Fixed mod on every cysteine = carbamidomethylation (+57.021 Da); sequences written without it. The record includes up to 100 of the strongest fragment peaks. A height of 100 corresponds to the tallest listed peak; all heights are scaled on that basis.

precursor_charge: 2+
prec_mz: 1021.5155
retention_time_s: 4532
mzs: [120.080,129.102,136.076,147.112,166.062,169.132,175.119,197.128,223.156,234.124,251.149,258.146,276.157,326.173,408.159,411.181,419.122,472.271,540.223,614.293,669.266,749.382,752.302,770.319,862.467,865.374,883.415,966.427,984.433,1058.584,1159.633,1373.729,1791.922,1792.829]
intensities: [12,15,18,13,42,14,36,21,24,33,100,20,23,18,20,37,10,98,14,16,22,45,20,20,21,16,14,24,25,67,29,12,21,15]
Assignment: IHCEETLTPVIGGYPVEK, confident
Modifications: only the fixed ones
Calculated mass: 2041.0190 Da
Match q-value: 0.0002
Species: Rattus norvegicus
Measured neutral mass: 2041.016 Da
Marked peaks:
y1-H2O 129.102
immonium Y 136.076
y1 147.112
int. PV-CO 169.132
int. PV 197.128
a2 223.156
b2 251.149
y2-H2O 258.146
y2 276.157
int. PVE 326.173
b3 411.181
int. CEE 419.122
y4 472.271
b4 540.223
b5 669.266
y7 749.382
b6-H2O 752.302
b6 770.319
y8 862.467
b7-H2O 865.374
b8-H2O 966.427
b8 984.433
y10 1058.584
y11 1159.633

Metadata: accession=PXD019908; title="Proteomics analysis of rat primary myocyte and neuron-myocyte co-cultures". Organism: Rattus norvegicus. Conditions of this sample: material: neonatal cardiomyocyte and sympathetic neuron co-culture cells; treatment: co-culture with sympathetic stellate neurons. Digestion was done with trypsin. The peptides were measured on Q Exactive.